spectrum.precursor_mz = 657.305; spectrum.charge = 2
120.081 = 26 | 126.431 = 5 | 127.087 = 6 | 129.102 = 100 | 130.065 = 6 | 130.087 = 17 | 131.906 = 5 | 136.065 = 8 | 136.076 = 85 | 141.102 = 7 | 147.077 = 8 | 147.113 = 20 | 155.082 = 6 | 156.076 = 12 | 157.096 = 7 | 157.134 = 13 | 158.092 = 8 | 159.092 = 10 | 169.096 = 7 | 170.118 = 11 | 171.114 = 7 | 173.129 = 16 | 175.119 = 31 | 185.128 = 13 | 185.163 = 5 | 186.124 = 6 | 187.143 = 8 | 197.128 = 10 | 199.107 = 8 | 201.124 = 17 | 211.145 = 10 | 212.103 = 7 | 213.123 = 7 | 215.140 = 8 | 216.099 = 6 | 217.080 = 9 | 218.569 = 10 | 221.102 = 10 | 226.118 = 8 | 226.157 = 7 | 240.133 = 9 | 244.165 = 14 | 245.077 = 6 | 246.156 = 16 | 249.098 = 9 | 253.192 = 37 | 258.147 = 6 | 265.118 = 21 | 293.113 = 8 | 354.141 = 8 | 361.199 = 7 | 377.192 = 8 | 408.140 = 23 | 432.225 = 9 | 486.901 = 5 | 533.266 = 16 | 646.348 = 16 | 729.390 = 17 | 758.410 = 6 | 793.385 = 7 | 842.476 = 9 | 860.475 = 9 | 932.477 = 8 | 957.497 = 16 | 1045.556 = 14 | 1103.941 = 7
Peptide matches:
- YEDLM(+15.99)ITGEAR (almost certain, 99%)
Modified residues: oxidation on M5; Theoretical neutral mass: 1312.5969 Da; Explained intensity: 32%; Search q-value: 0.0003
Annotation:
175.12 → y1
246.16 → y2
432.23 → y4
533.27 → y5
646.35 → y6
793.39 → y7
293.11 → b2
408.14 → b3
158.09 → y1-NH3
729.39 → y7-CH4SO
842.48 → y8-CH4SO
957.50 → y9-CH4SO
265.12 → a2
136.08 → imm Y

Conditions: Recorded for this sample: material: conidial surface peptides (trypsin shaving); medium: potato dextrose agar. The protease here was trypsin. The peptides were measured on Q Exactive HF.